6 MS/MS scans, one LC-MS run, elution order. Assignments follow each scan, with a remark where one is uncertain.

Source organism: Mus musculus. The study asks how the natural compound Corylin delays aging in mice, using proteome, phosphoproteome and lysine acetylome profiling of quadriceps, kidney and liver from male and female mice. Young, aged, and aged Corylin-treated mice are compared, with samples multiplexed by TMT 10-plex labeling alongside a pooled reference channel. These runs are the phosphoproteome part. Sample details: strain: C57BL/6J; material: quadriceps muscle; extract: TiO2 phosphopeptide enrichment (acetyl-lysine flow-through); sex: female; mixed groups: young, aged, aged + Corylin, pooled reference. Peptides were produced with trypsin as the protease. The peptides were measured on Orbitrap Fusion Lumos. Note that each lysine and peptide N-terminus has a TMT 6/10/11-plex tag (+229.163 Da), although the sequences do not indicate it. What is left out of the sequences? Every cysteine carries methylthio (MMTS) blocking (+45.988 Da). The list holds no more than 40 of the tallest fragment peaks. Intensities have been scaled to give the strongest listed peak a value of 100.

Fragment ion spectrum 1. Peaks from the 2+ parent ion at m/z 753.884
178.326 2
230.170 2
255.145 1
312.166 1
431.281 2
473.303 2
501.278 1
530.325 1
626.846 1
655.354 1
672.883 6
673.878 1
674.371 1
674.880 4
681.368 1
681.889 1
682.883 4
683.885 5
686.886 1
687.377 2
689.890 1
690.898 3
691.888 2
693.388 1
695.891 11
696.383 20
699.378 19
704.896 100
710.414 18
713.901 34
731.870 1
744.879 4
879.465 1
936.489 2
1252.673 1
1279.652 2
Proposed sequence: SRGPT(+79.97)PTATGPR
Posterior probability: 0.90
Could also be: none found
Monoisotopic mass: 1505.7554 Da
Share of listed intensity explained: 59%
Residues the ladder does not order: S1-R2, P4-T5, P6-T7, A8-R12
Assignments:
178.326 2 ?
230.170 2 tag ion
255.145 1 y2-NH3
312.166 1 y3-NH3
431.281 2 ?
473.303 2 b2
501.278 1 y5
530.325 1 b3
626.846 1 ?
655.354 1 ?
672.883 6 ?
673.878 1 ?
674.371 1 ?
674.880 4 ?
681.368 1 y7-H2O
681.889 1 ?
682.883 4 ?
683.885 5 ?
686.886 1 ?
687.377 2 ?
689.890 1 ?
690.898 3 ?
691.888 2 ?
693.388 1 ?
695.891 11 ?
696.383 20 ?
699.378 19 y7
704.896 100 precursor-H3PO4++
710.414 18 b5-H3PO4
713.901 34 ?
731.870 1 ?
744.879 4 precursor-H2O++
879.465 1 y9-H3PO4
936.489 2 y10-H3PO4
1252.673 1 ?
1279.652 2 ?

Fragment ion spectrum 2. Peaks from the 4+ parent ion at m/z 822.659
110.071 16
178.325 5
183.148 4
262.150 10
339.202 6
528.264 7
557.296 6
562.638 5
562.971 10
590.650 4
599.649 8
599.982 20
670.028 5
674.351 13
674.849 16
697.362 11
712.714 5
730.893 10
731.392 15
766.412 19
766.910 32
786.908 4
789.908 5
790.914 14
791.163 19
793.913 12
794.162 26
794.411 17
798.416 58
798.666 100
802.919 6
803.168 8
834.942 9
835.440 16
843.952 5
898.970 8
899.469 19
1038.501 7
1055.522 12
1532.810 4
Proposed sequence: QGHREPVQGEIAHQPLQPTGPS(+79.97)SRESR
Posterior probability: 0.30
Could also be: QGHREPVQGEIAHQPLQPTGPSS(+79.97)RESR (0.30); QGHREPVQGEIAHQPLQPT(+79.97)GPSSRESR (0.20)
Same sequence; the site is what is uncertain.
Assignments under the best match:
110.071 16 Imm-H
178.325 5 ?
183.148 4 ?
262.150 10 y2
339.202 6 int(QPL)
528.264 7 y10-H3PO4++
557.296 6 ?
562.638 5 ?
562.971 10 ?
590.650 4 ?
599.649 8 b14+++
599.982 20 ?
670.028 5 ?
674.351 13 b10++
674.849 16 b10++ isotope
697.362 11 y13-H3PO4++
712.714 5 ?
730.893 10 b11++
731.392 15 b11++ isotope
766.412 19 b12++
766.910 32 b12++ isotope
786.908 4 ?
789.908 5 ?
790.914 14 ?
791.163 19 ?
793.913 12 ?
794.162 26 ?
794.411 17 ?
798.416 58 ?
798.666 100 ?
802.919 6 ?
803.168 8 ?
834.942 9 b13++
835.440 16 b13++ isotope
843.952 5 ?
898.970 8 b14++
899.469 19 ?
1038.501 7 b26+++
1055.522 12 y10-H3PO4
1532.810 4 ?

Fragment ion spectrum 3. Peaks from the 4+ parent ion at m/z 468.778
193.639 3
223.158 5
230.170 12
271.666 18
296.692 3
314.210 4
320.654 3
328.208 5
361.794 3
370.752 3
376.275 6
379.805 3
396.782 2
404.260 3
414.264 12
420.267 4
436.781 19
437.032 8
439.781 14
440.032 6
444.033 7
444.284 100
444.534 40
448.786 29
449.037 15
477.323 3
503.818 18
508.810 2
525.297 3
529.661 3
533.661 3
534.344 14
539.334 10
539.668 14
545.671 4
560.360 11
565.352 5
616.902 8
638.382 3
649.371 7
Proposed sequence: RSS(+79.97)IIKDGTK
Posterior probability: 0.65
Could also be: RS(+79.97)SIIKDGTK (0.30)
Same sequence; the site is what is uncertain.
Assignments under the best match:
193.639 3 b1++
223.158 5 ?
230.170 12 tag ion
271.666 18 b3-H3PO4++
296.692 3 ?
314.210 4 ?
320.654 3 b3++
328.208 5 b4-H3PO4++
361.794 3 ?
370.752 3 ?
376.275 6 y1
379.805 3 ?
396.782 2 ?
404.260 3 ?
414.264 12 ?
420.267 4 ?
436.781 19 ?
437.032 8 ?
439.781 14 ?
440.032 6 ?
444.033 7 ?
444.284 100 precursor-H3PO4++++
444.534 40 precursor-H3PO4++++ isotope
448.786 29 ?
449.037 15 ?
477.323 3 y2
503.818 18 y5++
508.810 2 ?
525.297 3 ?
529.661 3 ?
533.661 3 ?
534.344 14 y3
539.334 10 ?
539.668 14 ?
545.671 4 ?
560.360 11 y6++
565.352 5 ?
616.902 8 y7++
638.382 3 ?
649.371 7 y4

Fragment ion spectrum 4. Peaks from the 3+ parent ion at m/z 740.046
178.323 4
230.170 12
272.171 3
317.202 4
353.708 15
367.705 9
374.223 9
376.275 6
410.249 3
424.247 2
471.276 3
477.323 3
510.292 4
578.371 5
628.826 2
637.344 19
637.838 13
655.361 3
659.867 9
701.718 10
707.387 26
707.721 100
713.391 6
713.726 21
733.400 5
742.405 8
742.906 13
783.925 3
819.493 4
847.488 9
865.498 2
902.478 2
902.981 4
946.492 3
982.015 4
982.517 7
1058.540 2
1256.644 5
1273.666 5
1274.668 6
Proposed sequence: SGPPS(+79.97)PLPTATSFSGPRPR
Posterior probability: 0.90
Could also be: none found
Monoisotopic mass: 2217.1146 Da
Share of listed intensity explained: 32%
Residues the ladder does not order: P4-S5, P6-L7, P8-R17, P18-R19
Assignments:
178.323 4 ?
230.170 12 tag ion
272.171 3 y2
317.202 4 b1
353.708 15 ?
367.705 9 ?
374.223 9 b2
376.275 6 ?
410.249 3 ?
424.247 2 ?
471.276 3 b3
477.323 3 ?
510.292 4 ?
578.371 5 ?
628.826 2 y12-NH3++
637.344 19 ?
637.838 13 ?
655.361 3 ?
659.867 9 ?
701.718 10 ?
707.387 26 precursor-H3PO4+++
707.721 100 ?
713.391 6 ?
713.726 21 ?
733.400 5 y14-H2O++
742.405 8 y14++
742.906 13 y14++ isotope
783.925 3 ?
819.493 4 ?
847.488 9 b7-H3PO4
865.498 2 ?
902.478 2 y18-H3PO4++
902.981 4 y18-H3PO4++ isotope
946.492 3 ?
982.015 4 ?
982.517 7 ?
1058.540 2 y10-NH3
1256.644 5 y12-NH3
1273.666 5 y12
1274.668 6 y12 isotope

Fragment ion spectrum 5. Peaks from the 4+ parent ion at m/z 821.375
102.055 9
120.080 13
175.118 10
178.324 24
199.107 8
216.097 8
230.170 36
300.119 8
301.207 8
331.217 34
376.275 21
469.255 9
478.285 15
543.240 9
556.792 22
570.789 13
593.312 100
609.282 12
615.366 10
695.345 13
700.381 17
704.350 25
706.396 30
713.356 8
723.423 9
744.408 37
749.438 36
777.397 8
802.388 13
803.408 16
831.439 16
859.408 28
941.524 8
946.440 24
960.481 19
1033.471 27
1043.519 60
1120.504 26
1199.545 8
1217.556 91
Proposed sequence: AIGSGESET(+79.97)PPSTPTSQEPSSSGGFEFFR
Posterior probability: 0.90
Could also be: none found
Monoisotopic mass: 3281.4605 Da
Share of listed intensity explained: 54%
Residues the ladder does not order: I2-G5, T9-E18, G24-E26
Assignments:
102.055 9 Imm-E
120.080 13 Imm-F
175.118 10 y1
178.324 24 ?
199.107 8 int(TP)
216.097 8 int(SQ)
230.170 36 tag ion
300.119 8 ?
301.207 8 b1
331.217 34 ?
376.275 21 ?
469.255 9 y3
478.285 15 ?
543.240 9 int(PTSQE)
556.792 22 ?
570.789 13 ?
593.312 100 ?
609.282 12 y11++
615.366 10 b5
695.345 13 ?
700.381 17 ?
704.350 25 ?
706.396 30 ?
713.356 8 ?
723.423 9 ?
744.408 37 b6
749.438 36 ?
777.397 8 ?
802.388 13 y6
803.408 16 ?
831.439 16 b7
859.408 28 y7
941.524 8 ?
946.440 24 y8
960.481 19 b8
1033.471 27 y9
1043.519 60 b9-H3PO4
1120.504 26 y10
1199.545 8 y11-H2O
1217.556 91 y11

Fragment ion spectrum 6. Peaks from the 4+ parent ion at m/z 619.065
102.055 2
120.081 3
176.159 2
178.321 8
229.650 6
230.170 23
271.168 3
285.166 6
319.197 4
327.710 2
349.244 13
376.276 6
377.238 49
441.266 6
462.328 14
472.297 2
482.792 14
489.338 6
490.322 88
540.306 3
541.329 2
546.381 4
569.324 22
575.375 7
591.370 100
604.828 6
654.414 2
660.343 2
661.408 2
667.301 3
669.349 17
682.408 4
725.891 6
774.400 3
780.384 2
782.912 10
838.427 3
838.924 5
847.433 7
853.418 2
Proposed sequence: AGT(+79.97)QIENIEEDFRDGLK
Posterior probability: 0.99
Could also be: none found
Monoisotopic mass: 2472.2303 Da
Share of listed intensity explained: 33%
Residues the ladder does not order: A1-Q4, F12-R13, G15-L16
Assignments:
102.055 2 Imm-E
120.081 3 Imm-F
176.159 2 ?
178.321 8 ?
229.650 6 ?
230.170 23 tag ion
271.168 3 ?
285.166 6 ?
319.197 4 ?
327.710 2 ?
349.244 13 ?
376.276 6 y1
377.238 49 ?
441.266 6 b3-H3PO4
462.328 14 ?
472.297 2 ?
482.792 14 y6++
489.338 6 ?
490.322 88 ?
540.306 3 y7++
541.329 2 ?
546.381 4 y3
569.324 22 b4-H3PO4
575.375 7 ?
591.370 100 ?
604.828 6 y8++
654.414 2 ?
660.343 2 y9-H2O++
661.408 2 y4
667.301 3 b4
669.349 17 y9++
682.408 4 b5-H3PO4
725.891 6 y10++
774.400 3 y11-NH3++
780.384 2 b5
782.912 10 y11++
838.427 3 y12-H2O++
838.924 5 y12-NH3++
847.433 7 y12++
853.418 2 ?